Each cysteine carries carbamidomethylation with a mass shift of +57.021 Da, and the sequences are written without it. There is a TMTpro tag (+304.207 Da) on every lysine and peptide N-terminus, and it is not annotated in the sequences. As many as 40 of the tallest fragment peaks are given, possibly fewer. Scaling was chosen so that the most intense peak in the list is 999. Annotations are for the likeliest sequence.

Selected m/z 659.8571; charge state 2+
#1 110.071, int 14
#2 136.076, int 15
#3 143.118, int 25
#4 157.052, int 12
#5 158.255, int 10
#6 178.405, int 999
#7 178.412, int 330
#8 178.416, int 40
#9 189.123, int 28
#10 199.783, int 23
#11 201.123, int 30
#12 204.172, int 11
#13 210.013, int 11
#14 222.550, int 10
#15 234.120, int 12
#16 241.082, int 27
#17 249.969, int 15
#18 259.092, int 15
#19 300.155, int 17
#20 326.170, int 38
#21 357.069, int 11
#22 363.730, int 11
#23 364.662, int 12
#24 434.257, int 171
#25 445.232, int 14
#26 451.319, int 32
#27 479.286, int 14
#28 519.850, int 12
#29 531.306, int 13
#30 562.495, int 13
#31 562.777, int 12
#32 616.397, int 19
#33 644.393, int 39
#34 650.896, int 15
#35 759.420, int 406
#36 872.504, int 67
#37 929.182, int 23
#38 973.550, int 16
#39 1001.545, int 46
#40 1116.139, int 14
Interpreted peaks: 189.123 -> y2, 434.257 -> b1, 531.306 -> b2, 644.393 -> b3, 759.420 -> b4, 872.504 -> b5, 1001.545 -> b6, 300.155 -> y3-H2O, 616.397 -> a3, 973.550 -> a6, 326.170 -> int PID
Rank 1: EPIDIEEGI - 0.99
Precursor error: +0.6 ppm; Bond coverage: 7 of 8; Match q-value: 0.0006; Species: Homo sapiens; Specificity: one end was not made by the enzyme

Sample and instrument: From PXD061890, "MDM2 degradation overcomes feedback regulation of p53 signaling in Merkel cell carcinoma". The sample analysed here came from Homo sapiens. The proteins had been digested by trypsin. Instrument used: Orbitrap Fusion Lumos. Fragmentation used: HCD.